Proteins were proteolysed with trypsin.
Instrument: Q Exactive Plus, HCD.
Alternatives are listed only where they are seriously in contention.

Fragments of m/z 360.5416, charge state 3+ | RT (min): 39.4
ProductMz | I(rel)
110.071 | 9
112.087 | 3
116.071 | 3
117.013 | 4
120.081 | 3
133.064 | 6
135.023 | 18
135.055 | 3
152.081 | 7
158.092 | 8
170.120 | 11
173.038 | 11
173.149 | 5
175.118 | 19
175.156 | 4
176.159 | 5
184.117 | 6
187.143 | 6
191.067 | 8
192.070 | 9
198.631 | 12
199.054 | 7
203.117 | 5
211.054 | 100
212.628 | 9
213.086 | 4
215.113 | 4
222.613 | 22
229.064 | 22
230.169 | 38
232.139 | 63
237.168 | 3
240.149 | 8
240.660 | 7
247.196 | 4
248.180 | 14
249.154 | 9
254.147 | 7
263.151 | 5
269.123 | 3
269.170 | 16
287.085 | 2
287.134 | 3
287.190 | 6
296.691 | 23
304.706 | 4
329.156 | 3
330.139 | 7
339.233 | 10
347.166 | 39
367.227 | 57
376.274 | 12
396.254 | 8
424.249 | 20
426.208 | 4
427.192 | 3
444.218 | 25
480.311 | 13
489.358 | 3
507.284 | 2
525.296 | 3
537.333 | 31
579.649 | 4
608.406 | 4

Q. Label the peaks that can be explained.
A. 175.118 [y1+], 232.139 [y2+], 347.166 [y3+], 444.218 [y4+], 222.613 [y4++], 367.227 [b1+], 184.117 [b1++], 480.311 [b2+], 240.660 [b2++], 537.333 [b3+], 269.170 [b3++], 158.092 [y1-NH3+], 215.113 [y2-NH3+], 329.156 [y3-H2O+], 330.139 [y3-NH3+], 426.208 [y4-H2O+], 427.192 [y4-NH3+], 339.233 [a1+], 213.086 [int PN[Deamidated]], 254.147 [int GVP], 110.071 [H immonium], 112.087 [R-NH3 immonium], 230.169 [intact tag]

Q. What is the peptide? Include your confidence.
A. [TMT6plex]-HLGVPN[Deamidated]GR
Match probability: 0.99